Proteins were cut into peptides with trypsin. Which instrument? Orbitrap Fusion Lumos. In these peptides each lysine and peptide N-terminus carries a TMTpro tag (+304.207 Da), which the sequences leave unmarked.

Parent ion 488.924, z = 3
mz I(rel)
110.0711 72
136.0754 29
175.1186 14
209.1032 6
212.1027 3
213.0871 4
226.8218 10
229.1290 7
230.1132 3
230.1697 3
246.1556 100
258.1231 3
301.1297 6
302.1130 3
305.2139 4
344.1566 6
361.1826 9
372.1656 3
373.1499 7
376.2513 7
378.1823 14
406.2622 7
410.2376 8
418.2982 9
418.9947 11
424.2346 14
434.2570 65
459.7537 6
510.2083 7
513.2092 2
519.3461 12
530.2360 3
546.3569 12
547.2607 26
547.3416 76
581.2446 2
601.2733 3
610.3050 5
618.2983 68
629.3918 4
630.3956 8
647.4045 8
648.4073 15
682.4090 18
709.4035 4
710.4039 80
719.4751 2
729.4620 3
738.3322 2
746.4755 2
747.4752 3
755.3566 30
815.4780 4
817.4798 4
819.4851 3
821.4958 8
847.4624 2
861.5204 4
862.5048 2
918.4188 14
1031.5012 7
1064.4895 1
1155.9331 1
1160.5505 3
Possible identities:
* EIYHAWDAR, probability 0.99
PTMs: only the fixed ones
Molecular formula: C61[13C]7H98N16[15N]2O18
Monoisotopic mass: 1463.7482 Da
Observed mass: 1463.750 Da
Residues whose order the peaks leave open: none
Fragment assignments: 110.07: imm H, 136.08: imm Y, 175.12: y(1), 209.10: HA internal, 229.13: y(2)-NH3, 246.16: y(2), 258.12: AW internal, 301.13: YH internal, 302.11: WD internal, 305.21: tag ion, 344.16: y(3)-NH3, 361.18: y(3), 372.17: YHA internal, 373.15: AWD internal, 378.18: y(6)++, 406.26: a(1), 424.23: b(4)++, 434.26: b(1), 459.75: b(5)++, 510.21: HAWD internal, 519.35: a(2), 530.24: y(4)-NH3, 547.26: y(4), 547.34: b(2), 601.27: y(5)-NH3, 610.31: b(7)++, 618.30: y(5), 682.41: a(3), 710.40: b(3), 738.33: y(6)-NH3, 755.36: y(6), 847.46: b(4), 918.42: y(7), 1031.50: y(8)